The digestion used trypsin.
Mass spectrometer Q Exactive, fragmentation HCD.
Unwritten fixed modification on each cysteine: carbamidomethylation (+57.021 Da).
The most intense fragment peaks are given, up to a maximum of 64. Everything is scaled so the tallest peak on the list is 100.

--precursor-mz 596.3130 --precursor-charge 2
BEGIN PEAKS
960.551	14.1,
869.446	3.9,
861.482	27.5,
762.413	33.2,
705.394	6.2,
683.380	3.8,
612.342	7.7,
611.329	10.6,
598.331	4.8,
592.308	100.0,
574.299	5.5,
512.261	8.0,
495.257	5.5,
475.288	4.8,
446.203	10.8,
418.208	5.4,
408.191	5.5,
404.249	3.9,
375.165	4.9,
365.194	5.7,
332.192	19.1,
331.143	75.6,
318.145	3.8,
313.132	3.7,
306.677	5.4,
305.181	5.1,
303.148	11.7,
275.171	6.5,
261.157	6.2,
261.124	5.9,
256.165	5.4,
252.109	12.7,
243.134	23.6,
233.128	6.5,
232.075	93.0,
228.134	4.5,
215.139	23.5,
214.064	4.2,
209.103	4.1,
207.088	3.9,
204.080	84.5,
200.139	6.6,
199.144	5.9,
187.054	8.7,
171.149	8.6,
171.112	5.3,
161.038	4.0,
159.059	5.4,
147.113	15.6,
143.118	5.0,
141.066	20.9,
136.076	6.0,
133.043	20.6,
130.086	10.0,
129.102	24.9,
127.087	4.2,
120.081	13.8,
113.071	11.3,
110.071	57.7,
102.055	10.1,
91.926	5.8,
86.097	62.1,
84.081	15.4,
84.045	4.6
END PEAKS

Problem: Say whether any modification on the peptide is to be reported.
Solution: None.

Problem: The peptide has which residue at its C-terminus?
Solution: K = lysine.

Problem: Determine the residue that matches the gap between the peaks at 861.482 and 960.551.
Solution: The peaks are 99.069 apart, matching valine (V) with residue mass 99.068.

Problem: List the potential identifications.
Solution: CAVVGIPYGGAK (secure)

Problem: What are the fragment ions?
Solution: 84.08 (immonium K-NH3) | 86.10 (immonium L/I) | 129.10 (y1-H2O) | 130.09 (y1-NH3) | 133.04 (a1) | 136.08 (immonium Y) | 143.12 (int(AV-CO)) | 147.11 (y1) | 171.11 (int(AV)) | 171.15 (int(VV-CO)) | 199.14 (int(VV)) | 200.14 (y2-H2O) | 204.08 (a2) | 214.06 (b2-H2O) | 232.08 (b2) | 233.13 (int(PY-CO)) | 256.17 (int(VVG)) | 261.12 (int(PY)) | 275.17 (y3) | 303.15 (a3) | 313.13 (b3-H2O) | 318.15 (int(PYG)) | 331.14 (b3) | 332.19 (y4) | 375.17 (int(PYGG)) | 446.20 (int(PYGGA)) | 495.26 (y5) | 592.31 (y6) | 705.39 (y7) | 762.41 (y8) | 861.48 (y9) | 960.55 (y10)

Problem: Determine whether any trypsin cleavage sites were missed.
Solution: None.